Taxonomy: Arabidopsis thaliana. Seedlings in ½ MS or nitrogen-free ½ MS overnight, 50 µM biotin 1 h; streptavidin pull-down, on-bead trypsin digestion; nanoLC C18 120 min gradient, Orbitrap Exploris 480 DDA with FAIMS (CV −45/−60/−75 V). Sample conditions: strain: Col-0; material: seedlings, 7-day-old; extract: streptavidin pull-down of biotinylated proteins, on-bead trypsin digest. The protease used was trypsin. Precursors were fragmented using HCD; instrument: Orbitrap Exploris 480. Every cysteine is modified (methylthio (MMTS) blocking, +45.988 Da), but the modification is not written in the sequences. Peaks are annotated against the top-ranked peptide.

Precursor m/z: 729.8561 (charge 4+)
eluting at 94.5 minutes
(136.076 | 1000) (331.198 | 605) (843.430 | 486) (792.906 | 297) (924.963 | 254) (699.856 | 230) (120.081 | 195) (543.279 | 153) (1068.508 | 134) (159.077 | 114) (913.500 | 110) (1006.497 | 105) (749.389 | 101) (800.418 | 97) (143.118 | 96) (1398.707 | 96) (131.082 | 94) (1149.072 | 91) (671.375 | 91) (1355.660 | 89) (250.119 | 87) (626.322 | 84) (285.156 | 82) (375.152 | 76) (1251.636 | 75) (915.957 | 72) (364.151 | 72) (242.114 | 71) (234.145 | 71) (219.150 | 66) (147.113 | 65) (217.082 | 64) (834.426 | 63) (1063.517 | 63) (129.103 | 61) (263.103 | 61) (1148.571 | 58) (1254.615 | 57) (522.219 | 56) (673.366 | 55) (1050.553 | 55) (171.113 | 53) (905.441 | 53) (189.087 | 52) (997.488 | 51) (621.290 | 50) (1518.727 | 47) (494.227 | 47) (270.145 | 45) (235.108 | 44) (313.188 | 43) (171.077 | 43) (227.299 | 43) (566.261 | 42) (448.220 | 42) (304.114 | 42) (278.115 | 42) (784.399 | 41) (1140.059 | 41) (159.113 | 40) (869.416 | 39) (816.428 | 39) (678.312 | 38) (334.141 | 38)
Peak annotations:
y1: 147.113
y2: 234.145
y3: 331.198
y5: 543.279
y6: 671.375
y7: 800.418
y8: 913.500
y9: 1050.553
y11: 1251.636
y11++: 626.322
y12: 1398.707
y12++: 699.856
y13++: 749.389
y14++: 792.906
y15++: 843.430
y16++: 924.963
y17++: 1006.497
y18++: 1063.517
y20++: 1148.571
b2: 159.077
b4: 375.152
b5: 522.219
b6: 621.290
b7: 678.312
b9: 905.441
b10: 1068.508
b14: 1518.727
y1-H2O: 129.103
y3-H2O: 313.188
y14-NH3++: 784.399
y15-H2O++: 834.426
y16-H2O++: 915.957
y17-H2O++: 997.488
y20-NH3++: 1140.059
b3-H2O: 242.114
a2: 131.082
a5: 494.227
GL-CO internal: 143.118
ST-H2O internal: 171.077
GL internal: 171.113
ST internal: 189.087
TD internal: 217.082
FS internal: 235.108
NY-CO internal: 250.119
DF internal: 263.103
NY internal: 278.115
GLN internal: 285.156
STD internal: 304.114
TDF internal: 364.151
GLNY internal: 448.220
imm. F: 120.081
imm. Y: 136.076
y20++ iso1: 1149.072
Match: ASTDFVGLNYYTSVFSNHLEKPDPSK
Posterior probability: 99%
Mods: none
Chemical formula: C132H194N32O43
Cleavages seen: 21 of 25
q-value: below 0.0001
Precursor neutral mass: 2915.395 Da
Residues whose order the peaks leave open: A1-S2, T3-D4, S16-N17, P22-D23